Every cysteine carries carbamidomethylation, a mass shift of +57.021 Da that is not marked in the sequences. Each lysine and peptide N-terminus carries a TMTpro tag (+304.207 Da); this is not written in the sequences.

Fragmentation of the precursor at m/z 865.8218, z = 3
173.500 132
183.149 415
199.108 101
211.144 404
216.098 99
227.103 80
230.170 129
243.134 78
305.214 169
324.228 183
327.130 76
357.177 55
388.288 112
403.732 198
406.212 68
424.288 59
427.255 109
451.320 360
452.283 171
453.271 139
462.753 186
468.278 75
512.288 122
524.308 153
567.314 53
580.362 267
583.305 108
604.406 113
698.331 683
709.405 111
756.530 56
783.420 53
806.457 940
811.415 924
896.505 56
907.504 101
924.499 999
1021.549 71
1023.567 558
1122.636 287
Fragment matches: 183.15 [PI-28 internal], 199.11 [TP internal], 211.14 [PI internal], 216.10 [NT internal], 227.10 [PE internal], 243.13 [IE internal], 305.21 [intact tag], 324.23 [PII internal], 357.18 [IEN internal], 403.73 [y4(2+)], 451.32 [y1], 453.27 [PIIE internal], 468.28 [b1], 567.31 [PIIEN internal], 580.36 [y2], 583.31 [b2], 698.33 [b3], 709.41 [y3], 783.42 [a4], 806.46 [y4], 811.42 [b4], 896.51 [a5], 907.50 [y5], 924.50 [b5], 1021.55 [y6], 1023.57 [b6], 1122.64 [b7]
Sequences that fit:
* YDDILVVPIIENTPEEK (confidence 0.99)
Chemical formula: C106[13C]14H193N21[15N]4O37; Precursor error: +3.7 ppm; Matched intensity: 84%; Bond coverage: 13 of 16; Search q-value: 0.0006; Protein: Methylthioribulose-1-phosphate dehydratase (Apip, D3ZUI1); Residues: 154-170; Organism: Rattus norvegicus

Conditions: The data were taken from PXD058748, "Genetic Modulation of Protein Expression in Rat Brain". The biological source of the sample is Rattus norvegicus. Experimental condition: material: whole brain. The protease here was trypsin. Instrument = Orbitrap Fusion; fragmentation = HCD.